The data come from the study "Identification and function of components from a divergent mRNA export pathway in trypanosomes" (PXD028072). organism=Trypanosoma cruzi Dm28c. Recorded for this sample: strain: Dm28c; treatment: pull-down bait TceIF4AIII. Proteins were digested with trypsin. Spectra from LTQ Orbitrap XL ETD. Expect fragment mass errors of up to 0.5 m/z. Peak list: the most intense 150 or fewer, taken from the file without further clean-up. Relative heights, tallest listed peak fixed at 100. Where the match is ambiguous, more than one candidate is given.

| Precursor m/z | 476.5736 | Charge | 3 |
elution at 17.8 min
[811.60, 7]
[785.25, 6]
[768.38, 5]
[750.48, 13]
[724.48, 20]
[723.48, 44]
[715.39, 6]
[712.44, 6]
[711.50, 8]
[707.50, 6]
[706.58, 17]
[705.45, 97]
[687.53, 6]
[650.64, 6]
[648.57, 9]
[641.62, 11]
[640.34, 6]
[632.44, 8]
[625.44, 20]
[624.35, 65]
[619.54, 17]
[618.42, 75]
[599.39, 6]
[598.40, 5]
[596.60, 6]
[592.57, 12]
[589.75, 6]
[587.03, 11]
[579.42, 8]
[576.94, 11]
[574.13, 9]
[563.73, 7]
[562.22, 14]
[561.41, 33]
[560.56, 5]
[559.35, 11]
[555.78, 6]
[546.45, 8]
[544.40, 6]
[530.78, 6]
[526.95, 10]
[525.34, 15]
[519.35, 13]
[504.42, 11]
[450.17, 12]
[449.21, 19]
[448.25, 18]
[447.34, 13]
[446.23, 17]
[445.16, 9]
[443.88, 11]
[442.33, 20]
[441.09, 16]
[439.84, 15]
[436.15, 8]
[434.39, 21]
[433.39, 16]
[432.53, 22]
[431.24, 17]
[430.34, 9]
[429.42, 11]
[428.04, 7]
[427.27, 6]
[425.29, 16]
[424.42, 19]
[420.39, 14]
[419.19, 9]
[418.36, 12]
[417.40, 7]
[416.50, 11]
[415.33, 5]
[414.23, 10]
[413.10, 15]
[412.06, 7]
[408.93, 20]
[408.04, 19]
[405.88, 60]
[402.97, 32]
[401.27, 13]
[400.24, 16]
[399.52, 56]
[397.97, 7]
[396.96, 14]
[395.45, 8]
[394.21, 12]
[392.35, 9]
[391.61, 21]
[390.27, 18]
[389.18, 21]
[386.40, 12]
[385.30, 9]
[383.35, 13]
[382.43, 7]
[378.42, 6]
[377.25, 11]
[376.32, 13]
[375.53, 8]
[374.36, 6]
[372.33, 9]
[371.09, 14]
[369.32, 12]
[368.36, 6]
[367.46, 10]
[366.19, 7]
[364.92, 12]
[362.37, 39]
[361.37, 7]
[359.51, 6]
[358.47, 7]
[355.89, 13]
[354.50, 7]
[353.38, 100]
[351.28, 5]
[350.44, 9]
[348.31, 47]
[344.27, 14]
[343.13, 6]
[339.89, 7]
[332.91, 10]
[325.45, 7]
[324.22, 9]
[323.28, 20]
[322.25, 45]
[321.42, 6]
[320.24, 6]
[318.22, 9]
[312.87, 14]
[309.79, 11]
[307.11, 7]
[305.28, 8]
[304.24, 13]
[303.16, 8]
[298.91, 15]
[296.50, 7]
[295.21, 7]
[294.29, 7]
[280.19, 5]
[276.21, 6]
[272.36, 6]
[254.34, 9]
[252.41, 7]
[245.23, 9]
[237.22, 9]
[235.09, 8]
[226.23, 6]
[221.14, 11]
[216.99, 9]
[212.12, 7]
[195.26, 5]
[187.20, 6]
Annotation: 353.38 is y(8)²⁺, 705.45 is y(8), 618.42 is y(7), 624.35 is b(7), 405.88 is b(9)²⁺, 723.48 is b(8), 362.37 is b(8)²⁺, 561.41 is y(6), 402.97 is y(9)²⁺, 434.39 is b(10)²⁺, 625.44 is b(7) 13C, 724.48 is b(8) 13C, 619.54 is y(7) 13C, 706.58 is y(8) 13C, 525.34 is b(6), 562.22 is y(6) 13C, 376.32 is y(4), 641.62 is b(15)²⁺, 504.42 is y(5), 526.95 is b(12)²⁺, 544.40 is y(6)-NH3
Candidate sequences:
- MGHAGAVVSGGQGTAK, almost certain, 99%
Formula: C58H98N20O20S; Error: +0.2 ppm; Backbone bonds with an ion: 8 of 15; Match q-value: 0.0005; Precursor neutral mass: 1426.699 Da